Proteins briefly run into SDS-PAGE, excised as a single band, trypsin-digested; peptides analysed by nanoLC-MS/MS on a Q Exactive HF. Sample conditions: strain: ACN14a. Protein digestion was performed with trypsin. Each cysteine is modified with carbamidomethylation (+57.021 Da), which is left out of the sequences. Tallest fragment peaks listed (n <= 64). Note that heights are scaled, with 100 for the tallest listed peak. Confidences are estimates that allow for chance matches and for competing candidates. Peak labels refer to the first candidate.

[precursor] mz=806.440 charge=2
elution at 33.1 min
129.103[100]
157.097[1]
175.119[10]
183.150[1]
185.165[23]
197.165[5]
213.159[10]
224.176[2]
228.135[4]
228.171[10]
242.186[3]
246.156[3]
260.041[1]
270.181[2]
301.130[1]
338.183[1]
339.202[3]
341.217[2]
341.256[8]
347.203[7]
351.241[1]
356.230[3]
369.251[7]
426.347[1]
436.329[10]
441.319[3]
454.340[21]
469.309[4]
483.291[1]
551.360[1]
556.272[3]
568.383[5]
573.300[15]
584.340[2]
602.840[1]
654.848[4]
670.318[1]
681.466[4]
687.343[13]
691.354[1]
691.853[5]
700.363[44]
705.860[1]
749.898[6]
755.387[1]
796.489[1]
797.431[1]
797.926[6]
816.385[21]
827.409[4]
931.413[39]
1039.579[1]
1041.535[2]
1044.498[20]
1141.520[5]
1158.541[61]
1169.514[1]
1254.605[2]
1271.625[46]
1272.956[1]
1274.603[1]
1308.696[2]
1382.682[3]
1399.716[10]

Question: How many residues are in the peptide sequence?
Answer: 14 residues in total.

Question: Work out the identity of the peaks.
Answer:
175.119,y1 +R
246.156,y2 +A
347.203,y3 +T
573.300,y5 +PE
687.343,y6 +N
816.385,y7 +E
931.413,y8 +D
1044.498,y9 +I
1158.541,y10 +N
1271.625,y11 +L
1399.716,y12 +K
700.363,y12^2+
749.898,y13^2+ +V
213.159,b2 +IV
341.256,b3 +K
454.340,b4 +L
568.383,b5 +N
681.466,b6 +I
796.489,b7 +D
1039.579,b9 +EN
556.272,y5-NH3
670.318,y6-NH3
1141.520,y10-NH3
1254.605,y11-NH3
1382.682,y12-NH3
691.354,y12-H2O^2+
691.853,y12-NH3^2+
436.329,b4-H2O
551.360,b5-NH3
185.165,a2
426.347,a4
797.431,prec-H2O^2+
797.926,prec-NH3^2+
228.135,int. LN
228.171,int. VK
242.186,int. KL
341.217,int. LNI
356.230,int. KLN

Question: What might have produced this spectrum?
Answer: {"IVKLNIDENPETAR": "99%"}

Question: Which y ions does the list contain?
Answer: y1, y2, y3, y5, y6, y7, y8, y9, y10, y11, y12 and y13.